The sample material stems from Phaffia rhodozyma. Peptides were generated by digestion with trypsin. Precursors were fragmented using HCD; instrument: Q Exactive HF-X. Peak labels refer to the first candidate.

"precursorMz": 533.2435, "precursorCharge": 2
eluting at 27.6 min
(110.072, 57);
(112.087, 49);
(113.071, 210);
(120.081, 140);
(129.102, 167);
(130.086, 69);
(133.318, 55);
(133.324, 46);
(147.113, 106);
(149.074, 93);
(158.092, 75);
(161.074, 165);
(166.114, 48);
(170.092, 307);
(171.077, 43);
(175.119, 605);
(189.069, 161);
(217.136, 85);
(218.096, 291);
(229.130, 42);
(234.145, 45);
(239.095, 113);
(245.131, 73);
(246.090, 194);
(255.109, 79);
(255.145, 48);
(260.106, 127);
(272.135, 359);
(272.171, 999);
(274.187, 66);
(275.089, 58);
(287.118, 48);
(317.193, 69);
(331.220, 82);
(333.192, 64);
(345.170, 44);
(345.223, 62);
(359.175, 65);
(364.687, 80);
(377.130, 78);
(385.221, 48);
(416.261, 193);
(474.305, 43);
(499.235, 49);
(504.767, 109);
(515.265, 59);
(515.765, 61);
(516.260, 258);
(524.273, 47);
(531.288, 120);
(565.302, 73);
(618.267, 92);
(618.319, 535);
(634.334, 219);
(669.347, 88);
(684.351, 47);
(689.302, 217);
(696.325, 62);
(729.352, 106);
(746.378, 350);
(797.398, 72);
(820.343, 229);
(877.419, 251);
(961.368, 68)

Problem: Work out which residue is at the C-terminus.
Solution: R (arginine).

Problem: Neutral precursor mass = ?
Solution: It comes to 1064.472 Da, via (m/z − 1.00728) × 2.

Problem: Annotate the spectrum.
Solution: 112.087 = imm(R-NH3), 158.092 = y1-NH3, 161.074 = a2, 175.119 = y1, 189.069 = b2, 274.187 = y2, 345.223 = y3, 364.687 = y7-H2O^2+, 416.261 = y4, 531.288 = y5, 618.319 = y6, 729.352 = y7-NH3, 746.378 = y7, 877.419 = y8

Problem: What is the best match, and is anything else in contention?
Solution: GMMQSDAAVR - very high, 99%

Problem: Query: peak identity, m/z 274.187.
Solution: m/z 274.187 is y2: the last 2 residues (VR), charge 1+.

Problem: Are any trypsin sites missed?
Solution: No.